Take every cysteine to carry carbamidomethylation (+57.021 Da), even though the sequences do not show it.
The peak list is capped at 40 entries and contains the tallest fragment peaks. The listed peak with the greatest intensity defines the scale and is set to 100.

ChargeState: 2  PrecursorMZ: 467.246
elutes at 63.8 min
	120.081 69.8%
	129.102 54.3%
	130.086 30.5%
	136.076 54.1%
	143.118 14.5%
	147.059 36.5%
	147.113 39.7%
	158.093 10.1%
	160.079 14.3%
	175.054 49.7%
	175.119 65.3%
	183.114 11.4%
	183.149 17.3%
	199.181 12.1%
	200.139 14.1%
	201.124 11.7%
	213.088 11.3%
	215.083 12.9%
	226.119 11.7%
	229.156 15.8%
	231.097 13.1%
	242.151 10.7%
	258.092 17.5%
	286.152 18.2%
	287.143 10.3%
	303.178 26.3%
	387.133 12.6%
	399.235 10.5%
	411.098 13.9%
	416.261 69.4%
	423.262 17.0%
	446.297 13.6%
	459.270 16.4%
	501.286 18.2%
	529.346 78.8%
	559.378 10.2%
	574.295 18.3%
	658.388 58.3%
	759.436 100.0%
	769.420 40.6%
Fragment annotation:
y1 +R 175.119
y2 +Q 303.178
y3 +I 416.261
y4 +I 529.346
y5 +E 658.388
y6 +T 759.436
b1 +(carb)-M 175.054
y1-NH3 158.093
y2-NH3 286.152
y3-NH3 399.235
b2-H2O 258.092
b3-H2O 387.133
a1 147.059
int. TE-H2O 213.088
int. TE 231.097
int. IQ 242.151
Shortlist:
1. (carb)-MTEIIQR, strong, 90%
Modified residues: carbamylation on the N-terminus | Share of listed intensity explained: 52% | Backbone bonds with an ion: 6 of 6 | Residues the ladder does not order: none

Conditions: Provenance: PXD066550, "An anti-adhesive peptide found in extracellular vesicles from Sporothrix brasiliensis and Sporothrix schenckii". The sample originates from Sporothrix sp. Protease: trypsin. Fragmentation: HCD; instrument: Orbitrap Exploris 480.